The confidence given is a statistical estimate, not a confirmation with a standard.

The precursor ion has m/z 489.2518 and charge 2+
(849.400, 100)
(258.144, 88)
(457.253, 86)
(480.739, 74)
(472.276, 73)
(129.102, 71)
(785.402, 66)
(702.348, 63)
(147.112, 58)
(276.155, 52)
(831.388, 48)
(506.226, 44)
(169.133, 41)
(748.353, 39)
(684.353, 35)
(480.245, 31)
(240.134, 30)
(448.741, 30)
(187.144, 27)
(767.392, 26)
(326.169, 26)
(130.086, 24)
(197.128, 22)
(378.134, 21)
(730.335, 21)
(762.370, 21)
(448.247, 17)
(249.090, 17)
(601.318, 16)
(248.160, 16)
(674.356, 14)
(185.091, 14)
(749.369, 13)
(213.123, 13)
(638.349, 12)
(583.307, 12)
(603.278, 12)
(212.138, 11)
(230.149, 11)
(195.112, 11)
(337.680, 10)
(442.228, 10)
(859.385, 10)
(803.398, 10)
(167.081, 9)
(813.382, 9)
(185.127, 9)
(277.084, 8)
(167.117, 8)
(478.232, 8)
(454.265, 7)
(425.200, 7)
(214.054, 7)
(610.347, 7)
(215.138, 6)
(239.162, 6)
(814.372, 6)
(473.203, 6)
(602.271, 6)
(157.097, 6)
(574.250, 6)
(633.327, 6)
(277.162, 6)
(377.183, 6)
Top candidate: KTM[Oxidation]EPVEK
Posterior probability: 99%
Mods: oxidation on M3 | Chemical formula: C41H72N10O15S | Calculated mass: 976.4899 Da | Explained intensity: 82% | Cleavages seen: 7 of 7 | Order not shown by the fragments: none
Assigned peaks:
849.400  y7
258.144  y2-H2O
457.253  parent-CH4SO 2+
480.739  parent-NH3 2+
472.276  y4
129.102  y1-H2O
785.402  y7-CH4SO
702.348  b6
147.112  y1
276.155  y2
831.388  b7
506.226  b4
169.133  int PV-CO
748.353  y6
684.353  y6-CH4SO
480.245  parent-H2O 2+
767.392  b7-CH4SO
326.169  int EPV
130.086  y1-NH3
197.128  int PV
378.134  int TM[Oxidation]E
730.335  y6-H2O
249.090  int TM[Oxidation]
601.318  y5
674.356  a6
213.123  b2-NH3
638.349  b6-CH4SO
583.307  y5-H2O
603.278  b5
212.138  b2-H2O
230.149  b2
442.228  b4-CH4SO
803.398  a7
813.382  b7-H2O
277.084  int M[Oxidation]E
478.232  a4
454.265  y4-H2O
425.200  y7 2+
473.203  int M[Oxidation]EPV
377.183  b3

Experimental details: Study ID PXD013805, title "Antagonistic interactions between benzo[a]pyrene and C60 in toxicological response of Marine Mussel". Taxonomy: Mytilus galloprovincialis. Recorded for this sample: material: digestive gland. Cleavage enzyme: trypsin. Measurements were performed with LTQ Orbitrap Velos as the instrument.